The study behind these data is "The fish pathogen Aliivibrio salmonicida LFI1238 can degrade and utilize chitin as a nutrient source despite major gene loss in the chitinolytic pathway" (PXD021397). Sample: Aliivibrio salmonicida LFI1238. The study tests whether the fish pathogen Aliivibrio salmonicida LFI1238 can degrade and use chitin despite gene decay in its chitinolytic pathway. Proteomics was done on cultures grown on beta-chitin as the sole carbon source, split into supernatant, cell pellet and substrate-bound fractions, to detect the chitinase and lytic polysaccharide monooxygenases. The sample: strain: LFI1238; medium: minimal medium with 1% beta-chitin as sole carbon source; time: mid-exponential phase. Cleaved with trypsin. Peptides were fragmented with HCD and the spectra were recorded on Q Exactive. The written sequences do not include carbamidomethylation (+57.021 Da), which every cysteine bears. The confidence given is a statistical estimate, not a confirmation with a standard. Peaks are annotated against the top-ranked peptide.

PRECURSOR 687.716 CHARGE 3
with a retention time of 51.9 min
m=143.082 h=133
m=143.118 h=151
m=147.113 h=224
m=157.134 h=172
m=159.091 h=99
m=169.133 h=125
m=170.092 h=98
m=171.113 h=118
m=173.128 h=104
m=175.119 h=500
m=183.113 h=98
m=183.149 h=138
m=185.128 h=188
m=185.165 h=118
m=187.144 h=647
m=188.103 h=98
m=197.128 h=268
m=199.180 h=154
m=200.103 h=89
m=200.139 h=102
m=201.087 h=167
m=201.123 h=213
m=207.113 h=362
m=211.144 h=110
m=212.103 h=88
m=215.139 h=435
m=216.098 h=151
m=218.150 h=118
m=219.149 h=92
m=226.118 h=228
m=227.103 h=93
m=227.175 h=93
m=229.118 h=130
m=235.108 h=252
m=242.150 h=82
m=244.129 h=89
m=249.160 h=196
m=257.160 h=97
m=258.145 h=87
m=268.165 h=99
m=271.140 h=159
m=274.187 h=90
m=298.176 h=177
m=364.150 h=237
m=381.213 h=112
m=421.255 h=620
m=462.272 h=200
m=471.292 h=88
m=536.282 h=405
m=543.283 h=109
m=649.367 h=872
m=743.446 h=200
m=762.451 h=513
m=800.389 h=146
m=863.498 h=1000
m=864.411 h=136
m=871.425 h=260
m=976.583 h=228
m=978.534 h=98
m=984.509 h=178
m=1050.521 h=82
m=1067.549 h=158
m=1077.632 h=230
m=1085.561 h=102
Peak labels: y1 175.119 | y2 274.187 | y3 421.255 | y4 536.282 | y5 649.367 | y6 762.451 | y7 863.498 | y8 976.583 | y9 1077.632 | b3 244.129 | b8 800.389 | b9 871.425 | b10 984.509 | b11 1085.561 | b11^2+ 543.283 | y2-17 257.160 | b3-18 226.118 | b11-18 1067.549 | int. AL-28 157.134 | int. AL 185.128 | int. LT-28 187.144 | int. LT-18 197.128 | int. LI-28 199.180 | int. KA 200.139 | int. AE 201.087 | int. ID-28 201.123 | int. LT 215.139 | int. LI 227.175 | int. ID 229.118
Likeliest peptide: GSVNNKAEALTITLIDFVR
ID confidence: 0.99
Intensity explained: 64%
Backbone bonds with an ion: 12 of 18
Source protein: Exported protein (VSAL_I1433, B6EKU5)
Species: Aliivibrio salmonicida
Precursor neutral mass: 2060.126 Da
Order not shown by the fragments: G1-V3, N4-E8